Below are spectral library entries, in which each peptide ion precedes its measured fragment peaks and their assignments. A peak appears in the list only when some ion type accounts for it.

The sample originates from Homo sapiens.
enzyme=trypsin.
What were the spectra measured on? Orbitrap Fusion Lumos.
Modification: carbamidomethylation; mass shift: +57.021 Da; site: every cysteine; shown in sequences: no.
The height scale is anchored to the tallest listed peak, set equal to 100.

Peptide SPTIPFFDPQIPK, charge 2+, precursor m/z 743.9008
1088.579,100% y9; 268.130,99% b3-H2O; 582.364,66% y5; 286.141,51% b3; 507.224,30% internal-PFFD; 381.215,28% b4-H2O; 339.203,27% internal-PQI; 732.340,25% internal-PFFDPQ; 185.093,21% b2; 244.167,20% y2
226.119,17% internal-PQ; 991.531,17% y8; 157.097,11% a2
Probability correct: 99%

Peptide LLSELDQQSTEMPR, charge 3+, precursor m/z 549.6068
720.337,100% y6; 199.181,75% a2; 532.256,46% y4; 272.172,46% y2; 633.302,42% y5; 227.177,38% b2; 403.216,38% y3; 443.255,31% b4; 175.120,28% y1; 330.168,27% internal-LSE
101.071,25% immonium Q; 671.365,25% b6; 848.395,22% y7; 102.055,10% immonium E
Probability correct: 99%

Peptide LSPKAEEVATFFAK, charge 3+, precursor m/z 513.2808
173.129,100% a2; 669.365,91% y12 2+; 201.124,83% b2; 684.378,78% y6; 1112.571,77% y10; 613.339,77% y5; 129.103,75% y1-H2O; 226.155,62% internal-PK; 755.397,55% b7; 654.349,45% internal-PKAEEV
555.279,44% internal-PKAEE; 147.114,41% y1; 120.081,41% immonium F; 218.151,37% y2; 620.834,35% y11 2+; 365.223,29% y3; 507.611,28% prec-NH3 3+; 1240.653,24% y11; 130.086,23% y1-NH3; 660.842,23% b12 2+
507.279,21% prec-H2O 3+; 102.055,10% immonium E
Probability correct: 99%